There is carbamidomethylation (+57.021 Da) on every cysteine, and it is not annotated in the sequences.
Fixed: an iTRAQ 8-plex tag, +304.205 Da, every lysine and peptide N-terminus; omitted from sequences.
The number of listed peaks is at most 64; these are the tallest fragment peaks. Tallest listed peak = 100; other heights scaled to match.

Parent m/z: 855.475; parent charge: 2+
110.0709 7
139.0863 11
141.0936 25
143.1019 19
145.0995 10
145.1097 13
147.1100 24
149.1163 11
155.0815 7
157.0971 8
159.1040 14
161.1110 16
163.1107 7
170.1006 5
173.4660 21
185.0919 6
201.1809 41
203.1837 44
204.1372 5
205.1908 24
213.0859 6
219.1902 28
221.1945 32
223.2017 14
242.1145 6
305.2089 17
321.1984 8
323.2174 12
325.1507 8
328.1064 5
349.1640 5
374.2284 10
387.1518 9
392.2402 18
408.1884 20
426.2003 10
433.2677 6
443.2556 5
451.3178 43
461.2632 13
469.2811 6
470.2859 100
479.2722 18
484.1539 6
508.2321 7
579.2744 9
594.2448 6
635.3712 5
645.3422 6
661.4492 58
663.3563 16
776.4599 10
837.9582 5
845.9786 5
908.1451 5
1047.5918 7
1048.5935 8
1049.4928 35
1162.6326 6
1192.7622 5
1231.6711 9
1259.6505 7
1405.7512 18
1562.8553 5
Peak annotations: 451.3178 y1 +K | 661.4492 y3 +PI | 1047.5918 y7 | 1231.6711 y9 +PS | 392.2402 b1 +S | 479.2722 b2 +S | 663.3563 b4 +PS | 1049.4928 b8 | 461.2632 b2-H2O | 645.3422 b4-H2O | 305.2089 cleaved tag | 1048.5935 y7+i
Interpretation: SSPSPSSDPIK
Estimated probability: 0.99
Theoretical neutral mass: 1708.9457 Da
Backbone bonds with an ion: 5 of 10
Neutral mass: 1708.935 Da

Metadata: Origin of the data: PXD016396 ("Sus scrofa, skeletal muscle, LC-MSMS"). Derived from Sus scrofa domesticus. Sample details: run type: fraction series; strain: Duroc x Landrace x Large White crossbred; material: longissimus dorsi skeletal muscle; multiplexed diets: control (1.31% lysine), lysine deficiency (0.83% lysine), lysine rescue, pooled reference; fraction: 8. Protein digestion was performed with trypsin. Instrument: Orbitrap Fusion (fragmentation by HCD).